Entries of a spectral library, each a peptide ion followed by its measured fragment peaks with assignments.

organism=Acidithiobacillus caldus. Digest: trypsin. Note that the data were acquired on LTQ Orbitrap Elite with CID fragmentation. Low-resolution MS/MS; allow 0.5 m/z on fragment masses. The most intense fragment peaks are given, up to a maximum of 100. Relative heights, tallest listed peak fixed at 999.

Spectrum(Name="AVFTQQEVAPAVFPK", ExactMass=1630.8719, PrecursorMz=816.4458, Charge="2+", masses=[658.5,586.4,974.6,729.5,807.5,794.7,1241.8,957.6,391.3,659.4,1085.7,975.6,828.6,1242.9,903.5,641.5,731.5,585.4,958.6,730.5,808.3,804.5,773.6,1389.9,798.7,1388.8,1086.7,799.6,786.5,904.5,675.4,723.0,657.5,795.9,885.6,956.6,829.6,487.4,1213.9,772.6,392.4,701.9,558.4,587.5,787.4,557.3,732.1,699.1,1168.6,800.5,547.4,515.3,805.9,754.5,676.4,968.6,598.6,1281.9,1243.7,793.9,612.4,386.4,976.5,514.4,875.5,1064.9,616.5,1071.8,529.4,785.3,774.5,415.5,1214.9,244.2,770.6,1142.7,722.4,886.5,640.6,1315.0,1053.6,868.6,733.8,490.3,673.4,530.5,584.3,607.4,401.4,746.4,1068.7,783.3,1069.6,617.6,647.0,419.3,771.7,723.8,330.3,750.7], heights=[999,590,582,556,484,438,418,418,410,311,286,264,250,247,221,207,204,202,194,191,185,169,153,147,143,139,135,130,125,116,115,111,104,104,97,95,95,95,91,88,86,85,84,81,79,77,77,77,76,71,70,68,64,63,63,62,62,62,60,59,56,55,55,55,55,54,54,52,51,51,45,44,44,43,42,42,41,40,40,40,40,40,39,39,38,37,36,36,35,35,35,34,34,34,34,33,33,33,33,33], ann=["y6","","b9","y7","precursor-H2O(2+)","","b12","y9","y3","y6 M+1","y10","b9 M+1","y8","b12 M+1","b8","y6-NH3","y13(2+)","","y9 M+1","y7 M+1","","b7","","b13 M+1","","b13","y10 M+1","","b7-H2O","b8 M+1","b6","","","","b8-H2O","b9-H2O","y8 M+1","","","","y3 M+1","","","","","","","","","","b5","","","","b6 M+1","","","","","","","","","","a8","","","","b5-H2O","","","","","y2","","b11","","","","","b10-H2O","","","y4","","","","y11(2+)","b4-H2O","","y10-NH3","","","","","b4","","","",""])
Conf.: 0.99

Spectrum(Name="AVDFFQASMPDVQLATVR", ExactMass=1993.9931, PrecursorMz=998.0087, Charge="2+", masses=[786.5,977.2,990.1,1154.6,787.5,981.6,912.7,980.5,415.2,1397.7,1282.6,633.3,791.5,1155.6,642.0,968.0,979.4,1217.6,876.2,878.5,867.6,968.8,1398.7,528.3,1216.7,1007.4,1468.7,856.2,1130.6,735.1,764.4,1118.6,1283.6,1008.6,978.1,599.3,989.4,1129.6,1348.9,1469.7,711.3,1288.7,954.6,792.1,846.9,687.5,398.2,634.3,972.5,1218.8,779.4,1287.6,682.6,788.6,780.4,529.4,559.5,879.4,699.5,1232.6,765.4,1101.7,505.3,1119.7,511.3,946.5,883.5,848.5,936.8,982.7,617.3,582.4,609.2,377.2,866.5,793.1,688.6,1215.8,1233.6,416.2,1380.7,1822.0,1376.6,782.6,542.3,1621.8,704.3,1156.5,1399.8,781.5,702.5,707.5,962.4,955.7,802.4,849.6,768.6,1581.9,1131.7,738.1], heights=[999,953,601,397,388,366,341,303,201,195,190,185,184,183,180,178,174,166,165,165,162,162,160,148,146,129,129,125,116,115,112,112,104,96,95,94,92,89,82,79,72,69,66,65,64,63,62,61,58,57,56,55,54,52,52,52,52,52,51,49,48,48,48,46,45,42,39,39,39,38,38,38,38,38,38,38,37,37,36,36,35,35,35,35,34,34,34,34,34,33,32,32,31,31,31,31,30,30,30,29], ann=["y7","","","","y7 M+1","y9-NH3","y16(2+)","b9-NH3 or y9-H2O","b4-H2O","y13-H2O","","","","","","","b9-H2O","","","","","","y13-H2O M+1","","y11","","","","","","","","","","","","","y10","","","","","","","","y6","","","","","b7","y12","","","","","y5","","","","","","","","","","y8-H2O","b8-H2O","","y9-NH3 M+1","","","","","b8","","y6 M+1","","","b4-H2O M+1","","","","","y5-NH3","","","","","","","","","","","","","","",""])
Conf.: 0.99

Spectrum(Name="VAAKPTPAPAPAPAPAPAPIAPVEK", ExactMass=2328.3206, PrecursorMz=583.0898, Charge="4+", masses=[713.6,705.0,377.3,461.3,753.5,452.8,789.1,526.6,736.5,502.8,629.4,621.0,573.9,754.6,532.2,705.8,337.2,417.3,536.8,545.5,921.6,904.6,673.4,562.5,446.6,797.8,501.3,560.7,421.5,476.0,574.5,470.5,561.6,368.7,505.3,737.5,453.6,575.2,301.6,566.3,511.3,751.4,543.4,749.0,462.0,414.7,674.6,385.6,399.0,906.6,752.0,714.8,630.1,809.1,565.7,720.7,696.0,922.7,779.9,567.3,378.1,360.1,568.9,669.9,472.3,469.4,476.7,621.9,439.1,537.6,504.1,905.7,701.6,565.0,271.1,418.1,512.2,369.4,403.4,841.6,506.2,535.7,468.2,495.6,408.3,787.5,749.8,544.2,502.1,444.3,507.3,523.2,549.3,1281.1,728.5,706.7,637.5,664.9,776.6,824.5], heights=[999,597,532,512,500,466,331,318,301,261,228,214,198,182,170,170,169,167,164,158,143,135,132,118,114,113,112,107,102,97,96,95,93,89,87,81,74,72,69,67,66,61,58,58,57,56,55,54,51,51,50,49,49,49,46,44,43,41,41,39,38,36,36,34,34,33,33,32,31,31,31,30,30,30,28,28,27,27,27,27,26,26,25,25,25,25,24,24,24,24,23,23,23,23,23,23,22,22,21,21], ann=["y15(2+)","b16(2+)","y7(2+)","y9(2+)","y7","b10(2+)","b18(2+)","","b8","","y13(2+)","b14(2+)","","y7 M+1","","","","b9(2+)","b12(2+)","y11(2+)","y9","b10","","","","y17(2+)","b11(2+)","","","","","","","b8(2+)","","b8 M+1","","","","","","","y5","y16(2+)","","","","","","","","","","","","","","y9 M+1","","","","","","","y4","","","","","","","b10 M+1","","","","","","","","","","","","","","","","y5 M+1","","","","","","","","","","y14(2+)","","y8"])
Conf.: 0.99